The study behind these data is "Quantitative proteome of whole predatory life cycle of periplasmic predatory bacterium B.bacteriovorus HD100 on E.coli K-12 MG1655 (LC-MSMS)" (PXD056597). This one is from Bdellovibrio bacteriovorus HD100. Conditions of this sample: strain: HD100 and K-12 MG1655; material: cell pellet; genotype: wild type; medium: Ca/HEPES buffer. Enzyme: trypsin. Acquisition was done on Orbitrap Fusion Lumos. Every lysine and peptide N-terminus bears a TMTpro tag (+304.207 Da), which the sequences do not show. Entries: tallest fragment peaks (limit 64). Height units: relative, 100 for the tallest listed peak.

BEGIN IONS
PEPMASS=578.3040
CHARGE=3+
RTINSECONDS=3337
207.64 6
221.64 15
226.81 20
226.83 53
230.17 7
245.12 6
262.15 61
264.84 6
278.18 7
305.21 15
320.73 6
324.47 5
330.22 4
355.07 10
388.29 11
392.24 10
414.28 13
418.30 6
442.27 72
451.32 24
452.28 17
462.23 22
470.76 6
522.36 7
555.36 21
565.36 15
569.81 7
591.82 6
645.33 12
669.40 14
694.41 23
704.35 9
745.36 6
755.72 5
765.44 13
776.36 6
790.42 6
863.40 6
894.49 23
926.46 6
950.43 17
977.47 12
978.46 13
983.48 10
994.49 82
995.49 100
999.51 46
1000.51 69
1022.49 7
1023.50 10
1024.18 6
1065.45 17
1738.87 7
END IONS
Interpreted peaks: y_5 at 645.33 | y_6 at 776.36 | y_7 at 863.40 | y_8 at 950.43 | y_9 at 1065.45 | b_1 at 442.27 | b_1²⁺ at 221.64 | b_2 at 555.36 | b_2²⁺ at 278.18 | b_4²⁺ at 392.24 | a_1 at 414.28 | whole tag at 305.21
Sequence: HLIDSSMNELNR
Match probability: 0.99
Elemental formula: C66[13C]7H122N20[15N]2O24S | Theoretical neutral mass: 1731.8899 Da | Precursor error: +0.2 ppm | Intensity explained: 21% | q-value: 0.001 | Protein's organism: Bdellovibrio bacteriovorus | Order taken from the database: N8-R12
Probable co-eluting peptide: FLEAESR [z=2] - y_2 at 262.15 | y_4 at 462.23 | b_2 at 565.36 | b_3 at 694.41 | y_6 at 704.35 | b_4 at 765.44 | b_5 at 894.49